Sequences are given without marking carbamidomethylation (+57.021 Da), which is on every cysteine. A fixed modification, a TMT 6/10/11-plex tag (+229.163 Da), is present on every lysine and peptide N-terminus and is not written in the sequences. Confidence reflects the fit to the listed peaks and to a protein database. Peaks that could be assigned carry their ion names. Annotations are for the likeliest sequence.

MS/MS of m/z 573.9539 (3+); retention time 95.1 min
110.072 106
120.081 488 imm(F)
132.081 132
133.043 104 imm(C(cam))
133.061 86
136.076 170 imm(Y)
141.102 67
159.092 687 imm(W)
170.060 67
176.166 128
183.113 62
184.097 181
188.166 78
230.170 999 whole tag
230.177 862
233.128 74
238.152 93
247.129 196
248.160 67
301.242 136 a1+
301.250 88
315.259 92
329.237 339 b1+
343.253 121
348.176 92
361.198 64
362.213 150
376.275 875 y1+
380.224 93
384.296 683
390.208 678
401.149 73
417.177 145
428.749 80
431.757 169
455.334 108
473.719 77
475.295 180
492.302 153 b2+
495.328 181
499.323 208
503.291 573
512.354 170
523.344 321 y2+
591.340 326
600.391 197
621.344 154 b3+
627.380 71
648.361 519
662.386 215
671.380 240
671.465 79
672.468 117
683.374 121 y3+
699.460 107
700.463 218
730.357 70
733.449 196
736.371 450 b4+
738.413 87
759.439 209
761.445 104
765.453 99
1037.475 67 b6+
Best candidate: VYEDWDCFK - 0.99
Modified residues: only the fixed ones
Formula: C74[13C]8H116N14[15N]2O22S
Theoretical neutral mass: 1718.8380 Da
Precursor error: +1.1 ppm
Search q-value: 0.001
Protein match: Mini-chromosome maintenance complex-binding protein (MCMBP, Q9BTE3)
Protein positions: 243-251
Species: Homo sapiens
Residues the ladder does not order: W5-D6

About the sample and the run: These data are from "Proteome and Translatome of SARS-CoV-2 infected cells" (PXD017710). Sample from Homo sapiens. Recorded for this sample: run type: fraction series; material: cells; fraction: 4. The proteins had been digested by trypsin. Peptides were fragmented with HCD and the spectra were recorded on Q Exactive HF.